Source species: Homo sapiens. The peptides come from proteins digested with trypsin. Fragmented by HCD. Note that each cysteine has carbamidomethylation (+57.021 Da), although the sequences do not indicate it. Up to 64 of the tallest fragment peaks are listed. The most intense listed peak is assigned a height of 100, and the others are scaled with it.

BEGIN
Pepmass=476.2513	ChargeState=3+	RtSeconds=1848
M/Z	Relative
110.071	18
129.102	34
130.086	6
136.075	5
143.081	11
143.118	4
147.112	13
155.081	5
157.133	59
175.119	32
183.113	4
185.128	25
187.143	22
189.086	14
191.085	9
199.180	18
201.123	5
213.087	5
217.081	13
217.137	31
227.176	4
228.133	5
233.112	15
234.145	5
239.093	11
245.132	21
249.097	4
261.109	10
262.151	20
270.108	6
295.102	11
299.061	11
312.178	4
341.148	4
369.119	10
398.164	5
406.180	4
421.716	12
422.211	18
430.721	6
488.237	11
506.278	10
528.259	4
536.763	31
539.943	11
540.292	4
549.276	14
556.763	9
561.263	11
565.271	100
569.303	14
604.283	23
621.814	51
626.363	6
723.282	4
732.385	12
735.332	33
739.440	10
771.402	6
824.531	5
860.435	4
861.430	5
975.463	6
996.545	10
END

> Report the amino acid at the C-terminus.
Arginine, written R.

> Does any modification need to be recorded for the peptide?
No.

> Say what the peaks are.
565.271,y9(2+)
157.133,a2
621.814,y10(2+)
175.119,y1
536.763,y8(2+)
185.128,b2
604.283,y4
422.211,y6-NH3(2+)
110.071,H immonium
199.180,LI-CO internal
732.385,y5
421.716,y6-H2O(2+)
488.237,y7(2+)
556.763,y9-NH3(2+)
270.108,GPD internal
975.463,y7
430.721,y6(2+)
136.075,Y immonium
213.087,PD internal
155.081,GP internal
398.164,GPDQ internal
860.435,y6
312.178,y2
227.176,LI internal
341.148,PDQ internal

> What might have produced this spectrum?
ALIGPDQKEYHR
Confidence: 99%

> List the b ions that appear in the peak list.
b2.